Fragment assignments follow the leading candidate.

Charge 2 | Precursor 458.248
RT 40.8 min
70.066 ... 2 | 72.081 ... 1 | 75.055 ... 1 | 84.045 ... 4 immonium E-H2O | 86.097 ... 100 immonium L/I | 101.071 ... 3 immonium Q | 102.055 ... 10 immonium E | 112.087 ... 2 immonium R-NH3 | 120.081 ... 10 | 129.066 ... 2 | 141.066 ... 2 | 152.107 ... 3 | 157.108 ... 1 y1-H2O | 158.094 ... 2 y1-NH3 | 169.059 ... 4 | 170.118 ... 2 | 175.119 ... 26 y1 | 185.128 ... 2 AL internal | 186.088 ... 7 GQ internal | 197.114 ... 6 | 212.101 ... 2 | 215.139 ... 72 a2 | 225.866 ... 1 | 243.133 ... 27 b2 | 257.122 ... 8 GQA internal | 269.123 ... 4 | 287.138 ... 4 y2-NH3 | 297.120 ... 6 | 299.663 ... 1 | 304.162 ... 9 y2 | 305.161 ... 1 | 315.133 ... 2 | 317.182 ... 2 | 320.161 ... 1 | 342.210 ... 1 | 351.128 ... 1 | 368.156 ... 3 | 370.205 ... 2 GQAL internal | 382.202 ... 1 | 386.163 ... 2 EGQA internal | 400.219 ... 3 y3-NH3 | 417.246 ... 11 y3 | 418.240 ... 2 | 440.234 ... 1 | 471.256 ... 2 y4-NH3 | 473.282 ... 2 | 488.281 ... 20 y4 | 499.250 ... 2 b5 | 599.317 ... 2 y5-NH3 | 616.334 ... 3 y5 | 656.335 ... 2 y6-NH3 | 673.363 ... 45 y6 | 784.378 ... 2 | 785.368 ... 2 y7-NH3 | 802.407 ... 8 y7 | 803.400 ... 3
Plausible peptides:
1. LEGQALER (secure, 99%)
Elemental formula: C38H66N12O14
Monoisotopic mass: 914.4821 Da
Matched intensity: 84%
Organism: Streptococcus pneumoniae

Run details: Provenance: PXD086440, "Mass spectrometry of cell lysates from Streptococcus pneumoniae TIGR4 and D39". Organisms in this study: Streptococcus pneumoniae TIGR4 and Streptococcus pneumoniae D39. Protease: trypsin. Instrument for these spectra: Q Exactive HF.